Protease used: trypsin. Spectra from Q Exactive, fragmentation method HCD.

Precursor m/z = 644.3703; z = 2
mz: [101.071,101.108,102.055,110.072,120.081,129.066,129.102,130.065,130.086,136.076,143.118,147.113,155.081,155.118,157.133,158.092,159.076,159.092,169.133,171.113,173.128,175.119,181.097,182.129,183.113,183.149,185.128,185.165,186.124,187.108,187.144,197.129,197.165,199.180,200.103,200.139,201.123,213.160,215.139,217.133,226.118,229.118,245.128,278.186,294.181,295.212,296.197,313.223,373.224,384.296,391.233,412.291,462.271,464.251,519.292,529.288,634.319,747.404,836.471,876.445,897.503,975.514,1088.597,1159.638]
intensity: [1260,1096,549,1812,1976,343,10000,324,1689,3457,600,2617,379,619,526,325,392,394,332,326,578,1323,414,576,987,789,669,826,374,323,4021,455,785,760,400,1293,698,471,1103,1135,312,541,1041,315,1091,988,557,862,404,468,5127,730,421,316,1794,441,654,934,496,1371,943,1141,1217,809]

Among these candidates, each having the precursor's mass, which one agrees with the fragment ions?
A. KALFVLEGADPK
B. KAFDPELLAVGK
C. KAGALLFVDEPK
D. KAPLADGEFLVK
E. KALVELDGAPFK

KALVELDGAPFK, candidate E. The b and y ion matches total 6 for A, 4 for B, 4 for C, 4 for D and 15 for E.

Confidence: secure
Annotation: 101.071 GA-CO internal, 101.108 a1, 102.055 imm(E), 120.081 imm(F), 129.066 GA internal, 129.102 y1-H2O, 130.086 y1-NH3, 147.113 y1, 157.133 AL-CO internal, 182.129 b2-H2O, 183.113 b2-NH3, 185.128 AL internal, 185.165 LV-CO internal, 200.139 b2, 201.123 VE-CO internal, 213.160 LV internal, 217.133 PF-CO internal, 226.118 GAP internal, 229.118 VE internal, 245.128 PF internal, 294.181 y2, 295.212 b3-H2O, 296.197 b3-NH3, 313.223 b3, 373.224 y3-H2O, 384.296 a4, 391.233 y3, 412.291 b4, 462.271 y4, 519.292 y5, 634.319 y6, 747.404 y7, 876.445 y8, 897.503 b9, 975.514 y9, 1088.597 y10, 1159.638 y11